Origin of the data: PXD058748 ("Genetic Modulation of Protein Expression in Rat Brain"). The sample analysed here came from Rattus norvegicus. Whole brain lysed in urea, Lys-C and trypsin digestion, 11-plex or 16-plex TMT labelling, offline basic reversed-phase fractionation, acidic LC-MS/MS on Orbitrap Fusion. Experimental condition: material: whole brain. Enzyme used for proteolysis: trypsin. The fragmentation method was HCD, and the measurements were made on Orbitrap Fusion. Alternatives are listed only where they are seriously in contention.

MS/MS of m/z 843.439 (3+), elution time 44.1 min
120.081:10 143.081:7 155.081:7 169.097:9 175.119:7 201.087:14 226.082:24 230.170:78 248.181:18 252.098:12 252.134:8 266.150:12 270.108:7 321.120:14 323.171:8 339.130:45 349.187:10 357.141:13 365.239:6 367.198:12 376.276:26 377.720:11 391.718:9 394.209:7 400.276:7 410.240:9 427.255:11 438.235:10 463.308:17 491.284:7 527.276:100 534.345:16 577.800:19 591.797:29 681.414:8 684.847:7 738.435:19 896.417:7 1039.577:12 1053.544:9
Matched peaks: 376.276 (y1); 463.308 (y2); 534.345 (y3); 681.414 (y4); 738.435 (y5); 1039.577 (y8); 201.087 (b2); 270.108 (b3-H2O); 357.141 (b4-H2O); 252.134 (PGP internal); 266.150 (PPA internal); 367.198 (PPAT internal); 438.235 (PPATA internal); 120.081 (imm F); 230.170 (whole tag)
Assignment: [+42.0106]-ASSSVPPATAPAAAGGPGPGFGFASK[+229.1629]
Confidence: 90%
Modified residues: acetylation on the N-terminus and a TMT 6/10/11-plex tag on K26; Molecular formula: C111[13C]4H175N28[15N]O35; Calculated monoisotopic mass: 2527.2910 Da; Intensity explained: 40%; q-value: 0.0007; Protein's organism: Rattus norvegicus; Measured neutral mass: 2527.295 Da; Stretches of unproven order: A1-S2, S3-G18, P19-F21